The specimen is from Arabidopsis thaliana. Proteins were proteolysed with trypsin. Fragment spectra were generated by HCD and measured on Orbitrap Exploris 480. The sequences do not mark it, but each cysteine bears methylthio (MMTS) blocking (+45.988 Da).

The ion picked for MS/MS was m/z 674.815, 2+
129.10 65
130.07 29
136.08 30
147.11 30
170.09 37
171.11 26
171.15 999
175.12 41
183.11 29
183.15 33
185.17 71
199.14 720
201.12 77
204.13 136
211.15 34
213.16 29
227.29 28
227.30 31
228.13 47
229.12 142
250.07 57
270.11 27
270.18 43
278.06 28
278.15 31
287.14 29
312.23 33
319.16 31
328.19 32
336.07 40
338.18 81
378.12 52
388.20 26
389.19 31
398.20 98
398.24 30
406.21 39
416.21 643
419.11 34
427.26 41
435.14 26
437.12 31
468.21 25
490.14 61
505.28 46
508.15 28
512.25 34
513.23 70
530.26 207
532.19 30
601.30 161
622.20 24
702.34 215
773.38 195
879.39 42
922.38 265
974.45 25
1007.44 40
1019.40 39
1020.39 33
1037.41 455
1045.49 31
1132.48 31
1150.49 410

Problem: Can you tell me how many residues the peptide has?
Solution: 13 residues long.

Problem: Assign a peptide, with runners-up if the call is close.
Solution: VVIDCATANPDGK
Chance of being right: 99%

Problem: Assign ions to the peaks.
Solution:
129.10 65 y1-H2O
130.07 29 ?
136.08 30 ?
147.11 30 y1
170.09 37 ?
171.11 26 ?
171.15 999 a2
175.12 41 ?
183.11 29 ?
183.15 33 ?
185.17 71 VI-CO internal
199.14 720 b2
201.12 77 ID-CO internal
204.13 136 y2
211.15 34 ?
213.16 29 VI internal
227.29 28 ?
227.30 31 ?
228.13 47 ?
229.12 142 ID internal
250.07 57 ?
270.11 27 PDG internal
270.18 43 ?
278.06 28 ?
278.15 31 ?
287.14 29 TAN internal
312.23 33 b3
319.16 31 y3
328.19 32 VID internal
336.07 40 DCA internal
338.18 81 ?
378.12 52 IDC internal
388.20 26 ?
389.19 31 ?
398.20 98 y4-H2O
398.24 30 ?
406.21 39 ?
416.21 643 y4
419.11 34 ?
427.26 41 b4
435.14 26 ?
437.12 31 DCAT internal
468.21 25 ?
490.14 61 ?
505.28 46 ?
508.15 28 ?
512.25 34 y5-H2O
513.23 70 y5-NH3
530.26 207 y5
532.19 30 ?
601.30 161 y6
622.20 24 ?
702.34 215 y7
773.38 195 y8
879.39 42 ?
922.38 265 y9
974.45 25 ?
1007.44 40 ?
1019.40 39 y10-H2O
1020.39 33 y10-NH3
1037.41 455 y10
1045.49 31 ?
1132.48 31 y11-H2O
1150.49 410 y11

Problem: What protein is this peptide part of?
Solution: ATP-citrate synthase alpha chain protein 1 (ACLA-1, Q9SGY2), residues 319 to 331; the same sequence is also encoded elsewhere (other genes: 3).

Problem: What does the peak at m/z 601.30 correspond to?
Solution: m/z 601.30 corresponds to y6, i.e. the last 6 residues (ANPDGK), charge 1+.